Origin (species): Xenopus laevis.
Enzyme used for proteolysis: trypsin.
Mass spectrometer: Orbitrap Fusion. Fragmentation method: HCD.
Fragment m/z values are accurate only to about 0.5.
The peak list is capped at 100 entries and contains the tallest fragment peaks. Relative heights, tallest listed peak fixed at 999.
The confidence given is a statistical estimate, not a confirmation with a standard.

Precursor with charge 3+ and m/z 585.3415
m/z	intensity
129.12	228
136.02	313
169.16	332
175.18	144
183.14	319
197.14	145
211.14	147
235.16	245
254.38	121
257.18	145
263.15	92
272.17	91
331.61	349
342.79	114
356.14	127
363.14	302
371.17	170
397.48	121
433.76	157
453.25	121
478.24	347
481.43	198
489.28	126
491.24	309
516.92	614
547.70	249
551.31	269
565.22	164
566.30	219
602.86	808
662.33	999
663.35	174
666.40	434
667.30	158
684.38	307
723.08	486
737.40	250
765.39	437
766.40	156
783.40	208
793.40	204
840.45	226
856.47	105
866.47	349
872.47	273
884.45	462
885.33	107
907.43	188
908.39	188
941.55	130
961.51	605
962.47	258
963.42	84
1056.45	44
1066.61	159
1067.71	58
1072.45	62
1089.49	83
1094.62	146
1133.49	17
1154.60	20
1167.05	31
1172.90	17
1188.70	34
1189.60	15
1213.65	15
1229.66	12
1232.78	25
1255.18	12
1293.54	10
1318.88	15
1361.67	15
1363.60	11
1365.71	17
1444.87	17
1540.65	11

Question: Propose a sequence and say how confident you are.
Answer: IPVGAQVQPVVSAHVPR [0.99]

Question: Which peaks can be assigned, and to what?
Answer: [(175.18, "y1"), (272.17, "y2"), (371.17, "y3"), (666.40, "y6"), (765.39, "y7"), (961.51, "y9"), (481.43, "y9(2+)"), (1089.49, "y10"), (1188.70, "y11"), (1444.87, "y14"), (723.08, "y14(2+)"), (547.70, "y16(3+)"), (211.14, "b2"), (566.30, "b6"), (793.40, "b8"), (397.48, "b8(2+)"), (491.24, "y4-NH3"), (1072.45, "y10-NH3"), (872.47, "b9-H2O"), (183.14, "a2"), (667.30, "y6 isotope"), (766.40, "y7 isotope"), (962.47, "y9 isotope"), (1189.60, "y11 isotope")]

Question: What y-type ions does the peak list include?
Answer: y1, y2, y3, y6, y7, y9, y10, y11, y14 and y16.

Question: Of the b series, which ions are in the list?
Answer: b2, b6 and b8.